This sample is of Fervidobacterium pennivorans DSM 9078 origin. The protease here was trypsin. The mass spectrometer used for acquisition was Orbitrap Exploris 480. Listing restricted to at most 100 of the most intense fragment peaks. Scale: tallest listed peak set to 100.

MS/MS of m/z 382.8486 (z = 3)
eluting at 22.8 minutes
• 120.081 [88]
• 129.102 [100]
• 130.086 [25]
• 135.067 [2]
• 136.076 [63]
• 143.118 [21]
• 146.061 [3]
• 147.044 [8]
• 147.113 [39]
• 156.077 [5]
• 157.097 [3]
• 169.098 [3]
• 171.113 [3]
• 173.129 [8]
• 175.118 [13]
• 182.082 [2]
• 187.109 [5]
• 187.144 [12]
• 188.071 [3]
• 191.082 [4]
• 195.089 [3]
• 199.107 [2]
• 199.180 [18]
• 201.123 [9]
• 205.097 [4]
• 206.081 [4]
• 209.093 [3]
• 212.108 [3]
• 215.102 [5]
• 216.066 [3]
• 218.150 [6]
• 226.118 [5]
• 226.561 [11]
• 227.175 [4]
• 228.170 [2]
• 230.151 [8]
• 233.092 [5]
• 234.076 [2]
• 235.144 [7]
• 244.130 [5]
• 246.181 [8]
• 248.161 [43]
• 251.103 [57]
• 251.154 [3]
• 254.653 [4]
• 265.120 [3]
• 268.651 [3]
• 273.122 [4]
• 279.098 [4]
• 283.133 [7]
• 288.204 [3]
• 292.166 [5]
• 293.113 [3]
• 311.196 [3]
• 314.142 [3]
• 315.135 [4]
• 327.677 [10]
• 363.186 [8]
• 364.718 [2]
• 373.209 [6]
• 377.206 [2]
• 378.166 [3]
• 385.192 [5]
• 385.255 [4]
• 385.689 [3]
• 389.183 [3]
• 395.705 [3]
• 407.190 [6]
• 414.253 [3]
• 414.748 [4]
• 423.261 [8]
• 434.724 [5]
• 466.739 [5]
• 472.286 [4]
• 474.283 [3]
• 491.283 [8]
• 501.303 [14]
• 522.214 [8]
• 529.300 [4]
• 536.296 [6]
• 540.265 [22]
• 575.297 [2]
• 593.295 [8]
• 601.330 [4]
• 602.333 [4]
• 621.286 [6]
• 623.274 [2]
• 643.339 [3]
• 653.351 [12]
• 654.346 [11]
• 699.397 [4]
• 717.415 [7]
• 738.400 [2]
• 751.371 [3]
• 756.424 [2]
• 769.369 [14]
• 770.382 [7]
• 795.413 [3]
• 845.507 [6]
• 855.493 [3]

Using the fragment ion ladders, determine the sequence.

The neutral mass is 1145.524 Da for the 3+ precursor at m/z 382.8486.

y ions, from the C-terminus, starting at water plus a proton (19.018):
y1 147.113: +128.095 = K
y2 248.161: +101.048 = T
y3 363.186: +115.025 = D
y4 491.283: +128.097 = K
y5 654.346: +163.063 = Y
y6 769.369: +115.023 = D
From the last y ion to the whole peptide (MH+): 377.16 = an open gap

The b ladder begins at 1.007 (a proton) and is read from the N-terminus:
b2 279.098: +278.091 = a gap that fits D + Y, or F + M, or M + M(+15.99) (order open)
b3 378.166: +99.068 = V

Result: [gap 278.091]VDYKDTK, incomplete where a mass is shown.

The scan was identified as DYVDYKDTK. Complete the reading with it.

DY weighs 278.090, for the gap of 278.091.
Calculated mass 1145.524 Da; observed 1145.524 Da.

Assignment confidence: confident
Marked peaks: y1-H2O+ = 129.102; imm(Y) = 136.076; a2+ = 251.103; y2+ = 248.161; y1+ = 147.113; y1-NH3+ = 130.086; y6+ = 769.369; y5+ = 654.346; y5++ = 327.677; y3+ = 363.186; y2-H2O+ = 230.151; y4+ = 491.283; int(DYK) = 407.190; y7++ = 434.724; y6++ = 385.192; b2+ = 279.098; b3+ = 378.166